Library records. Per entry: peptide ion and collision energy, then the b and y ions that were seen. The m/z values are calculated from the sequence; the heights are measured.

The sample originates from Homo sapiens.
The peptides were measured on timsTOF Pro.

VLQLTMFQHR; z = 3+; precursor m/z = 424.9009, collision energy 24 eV
<peaks>
312.178: 697 <y2+>
359.676: 769 <y5++>
410.200: 539 <y6++>
440.236: 345 <y3+>
466.742: 446 <y7++>
530.771: 489 <y8++>
587.305: 999 <y4+>
587.313: 474 <y9++>
718.345: 381 <y5+>
819.393: 439 <y6+>
932.477: 683 <y7+>
</peaks>

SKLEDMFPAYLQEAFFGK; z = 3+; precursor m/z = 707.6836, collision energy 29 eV
<peaks>
329.218: 347 <b3+>
351.203: 383 <y3+>
413.708: 532 <y7++>
426.202: 359 <b7++>
458.261: 347 <b4+>
470.250: 808 <y8++>
474.728: 628 <b8++>
498.271: 341 <y4+>
510.247: 598 <b9++>
551.782: 616 <y9++>
569.308: 772 <y5+>
573.288: 634 <b5+>
591.779: 515 <b10++>
635.827: 999 <y11++>
648.321: 461 <b11++>
698.351: 885 <y6+>
704.328: 443 <b6+>
709.361: 718 <y12++>
776.871: 335 <b13++>
812.390: 305 <b14++>
826.409: 508 <y7+>
851.397: 796 <b7+>
939.493: 317 <y8+>
959.458: 497 <b16++>
1017.506: 431 <y17++>
1019.487: 419 <b9+>
1102.557: 60 <y9+>
1173.594: 161 <y10+>
1182.550: 281 <b10+>
1270.647: 126 <y11+>
1295.634: 245 <b11+>
</peaks>

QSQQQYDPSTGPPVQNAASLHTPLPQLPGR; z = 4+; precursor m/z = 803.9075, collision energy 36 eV
<peaks>
329.193: 254 <y3+>
344.156: 307 <b3+>
472.215: 254 <b4+>
558.320: 206 <y10++>
600.274: 350 <b5+>
614.862: 372 <y11++>
667.389: 202 <y6+>
693.896: 311 <y13++>
763.337: 381 <b6+>
780.473: 298 <y7+>
786.436: 999 <y15++>
850.466: 333 <y16++>
877.525: 228 <y8+>
878.364: 96 <b7+>
948.526: 320 <y18++>
978.573: 197 <y9+>
997.053: 539 <y19++>
1025.563: 364 <y20++>
1076.087: 263 <y21++>
1115.632: 158 <y10+>
1119.603: 140 <y22++>
1168.130: 639 <y23++>
1220.518: 48 <b11+>
1228.716: 92 <y11+>
1315.748: 333 <y12+>
1457.822: 425 <y14+>
</peaks>

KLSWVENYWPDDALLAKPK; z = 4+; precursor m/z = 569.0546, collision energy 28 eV
<peaks>
244.166: 198 <y2+>
329.218: 202 <b3+>
372.261: 108 <y3+>
429.229: 119 <b7++>
443.298: 169 <y4+>
485.782: 153 <y9++>
510.761: 207 <b8++>
515.298: 113 <b4+>
534.308: 999 <y10++>
556.382: 216 <y5+>
614.366: 59 <b5+>
627.348: 166 <y11++>
669.466: 115 <y6+>
740.503: 151 <y7+>
743.409: 99 <b6+>
855.530: 67 <y8+>
857.452: 108 <b7+>
970.557: 146 <y9+>
1020.515: 85 <b8+>
1067.609: 86 <y10+>
1418.674: 99 <b11+>
</peaks>

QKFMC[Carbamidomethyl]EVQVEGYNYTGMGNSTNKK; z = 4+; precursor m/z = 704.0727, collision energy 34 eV
<peaks>
389.251: 652 <y3+>
404.229: 581 <b3+>
412.675: 652 <b6++>
462.209: 418 <b7++>
490.298: 298 <y4+>
519.256: 942 <y10++>
526.239: 227 <b8++>
577.330: 298 <y5+>
668.805: 439 <b11++>
691.373: 333 <y6+>
748.395: 567 <y7+>
767.851: 404 <y14++>
824.343: 439 <b6+>
832.373: 418 <y15++>
879.435: 369 <y8+>
881.907: 999 <y16++>
923.411: 425 <b7+>
936.457: 298 <y9+>
1033.444: 574 <b17++>
1037.504: 638 <y10+>
1051.470: 631 <b8+>
1200.568: 545 <y11+>
</peaks>

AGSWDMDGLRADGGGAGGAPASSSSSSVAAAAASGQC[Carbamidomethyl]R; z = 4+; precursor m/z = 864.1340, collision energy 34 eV
<peaks>
375.172: 453 <y7++>
402.177: 413 <b4+>
580.761: 217 <b11++>
607.262: 482 <y5+>
638.275: 999 <b12++>
749.336: 285 <y7+>
787.836: 350 <b17++>
820.373: 335 <y8+>
891.410: 571 <y9+>
962.447: 290 <y10+>
968.943: 492 <y22++>
1061.483: 502 <y25++>
1089.478: 118 <b10+>
1147.507: 315 <y27++>
1160.515: 118 <b11+>
1275.542: 320 <b12+>
1332.564: 182 <b13+>
1388.615: 207 <b32++>
</peaks>

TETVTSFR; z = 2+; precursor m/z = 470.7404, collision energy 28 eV
<peaks>
231.098: 155 <b2+>
322.187: 181 <y2+>
332.145: 214 <b3+>
409.219: 230 <y3+>
431.214: 155 <b4+>
510.267: 374 <y4+>
609.336: 999 <y5+>
710.383: 637 <y6+>
839.426: 247 <y7+>
</peaks>

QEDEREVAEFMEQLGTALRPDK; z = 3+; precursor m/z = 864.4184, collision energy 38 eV
<peaks>
485.788: 625 <y9++>
543.739: 999 <b9++>
617.273: 391 <b10++>
800.462: 789 <y7+>
817.914: 415 <y14++>
857.484: 216 <y8+>
957.427: 321 <b8+>
970.568: 508 <y9+>
1045.539: 333 <y18++>
1086.470: 421 <b9+>
1110.060: 53 <y19++>
1493.621: 251 <b12+>
</peaks>

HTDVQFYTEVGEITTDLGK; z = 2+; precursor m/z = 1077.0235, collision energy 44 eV
<peaks>
432.245: 553 <y4+>
453.209: 611 <b4+>
533.293: 999 <y5+>
581.268: 601 <b5+>
634.341: 601 <y6+>
728.336: 107 <b6+>
891.400: 543 <b7+>
933.489: 543 <y9+>
1032.557: 582 <y10+>
</peaks>

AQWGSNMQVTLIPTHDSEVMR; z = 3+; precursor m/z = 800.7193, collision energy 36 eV
<peaks>
200.103: 383 <b2+>
386.182: 150 <b3+>
405.228: 608 <y3+>
437.198: 541 <y7++>
487.722: 491 <y8++>
530.236: 333 <b5+>
536.248: 999 <y9++>
592.790: 379 <y10++>
621.302: 350 <y5+>
644.279: 237 <b6+>
649.332: 554 <y11++>
699.856: 308 <y12++>
736.329: 154 <y6+>
749.390: 237 <y13++>
775.319: 196 <b7+>
813.419: 658 <y14++>
873.388: 283 <y7+>
878.940: 362 <y15++>
903.378: 346 <b8+>
935.961: 200 <y16++>
974.436: 233 <y8+>
979.477: 154 <y17++>
1002.446: 358 <b9+>
1007.988: 404 <y18++>
1071.489: 375 <y9+>
1101.028: 287 <y19++>
1103.494: 208 <b10+>
1184.573: 395 <y10+>
1216.578: 75 <b11+>
1297.657: 104 <y11+>
1329.662: 154 <b12+>
1398.705: 187 <y12+>
</peaks>

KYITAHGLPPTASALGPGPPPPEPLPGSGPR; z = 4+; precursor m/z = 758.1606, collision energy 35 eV
<peaks>
590.330: 749 <b11++>
600.822: 999 <y12++>
625.848: 250 <b12++>
649.349: 354 <y13++>
704.883: 728 <b14++>
726.386: 618 <y15++>
761.425: 770 <b15++>
780.436: 486 <y8+>
866.973: 680 <b18++>
884.499: 298 <b8+>
915.499: 749 <b19++>
1006.532: 534 <y10+>
1200.637: 250 <y12+>
</peaks>

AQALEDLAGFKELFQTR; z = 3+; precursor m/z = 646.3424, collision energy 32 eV
<peaks>
404.225: 446 <y3+>
551.294: 776 <y4+>
655.367: 776 <y11++>
664.378: 510 <y5+>
777.402: 786 <y13++>
793.420: 649 <y6+>
833.944: 521 <y14++>
869.462: 999 <y15++>
1125.605: 553 <y9+>
1196.642: 96 <y10+>
1553.796: 531 <y13+>
</peaks>

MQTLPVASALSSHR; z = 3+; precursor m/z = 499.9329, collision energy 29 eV
<peaks>
260.106: 974 <b2+>
361.154: 688 <b3+>
474.238: 336 <b4+>
486.242: 999 <y4+>
512.780: 302 <y10++>
599.326: 361 <y5+>
670.359: 504 <b6+>
670.363: 327 <y6+>
757.395: 344 <y7+>
828.428: 630 <b8+>
828.432: 873 <y8+>
927.501: 537 <y9+>
1024.553: 386 <y10+>
</peaks>

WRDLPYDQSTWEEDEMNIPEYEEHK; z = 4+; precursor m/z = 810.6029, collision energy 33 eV
<peaks>
413.214: 902 <y3+>
458.215: 708 <b3+>
466.211: 960 <y7++>
537.754: 941 <b8++>
542.257: 466 <y4+>
571.299: 766 <b4+>
631.794: 107 <b10++>
705.320: 834 <y5+>
831.415: 776 <b6+>
896.373: 999 <y14++>
931.416: 398 <y7+>
946.442: 349 <b7+>
975.911: 242 <b15++>
1039.936: 689 <y16++>
1044.500: 271 <y8+>
1289.583: 116 <y10+>
</peaks>